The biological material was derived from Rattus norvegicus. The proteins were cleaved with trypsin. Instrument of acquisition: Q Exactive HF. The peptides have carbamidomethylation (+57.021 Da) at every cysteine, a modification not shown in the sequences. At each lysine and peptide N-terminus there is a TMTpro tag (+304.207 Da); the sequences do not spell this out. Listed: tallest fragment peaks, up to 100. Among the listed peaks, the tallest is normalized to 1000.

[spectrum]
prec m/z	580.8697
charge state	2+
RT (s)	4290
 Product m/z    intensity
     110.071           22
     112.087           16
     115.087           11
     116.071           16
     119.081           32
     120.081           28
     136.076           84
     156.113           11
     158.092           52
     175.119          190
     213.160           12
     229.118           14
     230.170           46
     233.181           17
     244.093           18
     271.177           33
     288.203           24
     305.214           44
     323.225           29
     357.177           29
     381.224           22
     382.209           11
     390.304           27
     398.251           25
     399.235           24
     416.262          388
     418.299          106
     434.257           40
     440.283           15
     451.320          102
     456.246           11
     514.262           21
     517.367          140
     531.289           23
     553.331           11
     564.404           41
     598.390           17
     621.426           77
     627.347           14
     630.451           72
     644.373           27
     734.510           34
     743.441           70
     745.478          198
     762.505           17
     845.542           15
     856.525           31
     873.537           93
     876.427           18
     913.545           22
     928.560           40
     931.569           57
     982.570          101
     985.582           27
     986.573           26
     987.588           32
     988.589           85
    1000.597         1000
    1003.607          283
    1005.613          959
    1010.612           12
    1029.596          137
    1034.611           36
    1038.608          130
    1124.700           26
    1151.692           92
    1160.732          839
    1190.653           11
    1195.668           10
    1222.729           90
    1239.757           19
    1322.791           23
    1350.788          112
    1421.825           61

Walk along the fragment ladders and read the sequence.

The precursor, m/z 580.8697 with charge state 2+, has neutral mass 1159.725 Da.

y series | from C-terminus | start H2O + H+ (19.018):
y1 175.119: +156.101 = R
y2 288.203: +113.084 = L/I
y3 416.262: +128.059 = Q
y4 531.289: +115.027 = D
y5 644.373: +113.084 = L/I
y6 743.441: +99.068 = V
Interval from the last y ion to the full peptide (MH+): 417.29 = L/I with the terminal +304.21

The b-ion series, read from the N-terminus, with a start of 1.007 (one proton):
b1 418.299: +417.292 = L/I with the terminal +304.21
b2 517.367: +99.068 = V
b3 630.451: +113.084 = L/I
b4 745.478: +115.027 = D
b5 873.537: +128.059 = Q
End of the b ladder to MH+ - H2O: 269.18 = a mass that would fit L/I + R

The peptide assignment is LVLDQLR, for which the calculated mass is 1159.725 Da. These steps cannot tell L from I.

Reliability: high
Annotated peaks:
* 112.09 = imm(R-NH3)
* 158.09 = y1-NH3
* 175.12 = y1
* 271.18 = y2-NH3
* 288.20 = y2
* 305.21 = whole tag
* 357.18 = int. LDQ
* 390.30 = a1
* 398.25 = y3-H2O
* 399.24 = y3-NH3
* 416.26 = y3
* 418.30 = b1
* 456.25 = int. VLDQ
* 514.26 = y4-NH3
* 517.37 = b2
* 531.29 = y4
* 627.35 = y5-NH3
* 630.45 = b3
* 644.37 = y5
* 743.44 = y6
* 745.48 = b4
* 845.54 = a5
* 873.54 = b5
* 1160.73 = precursor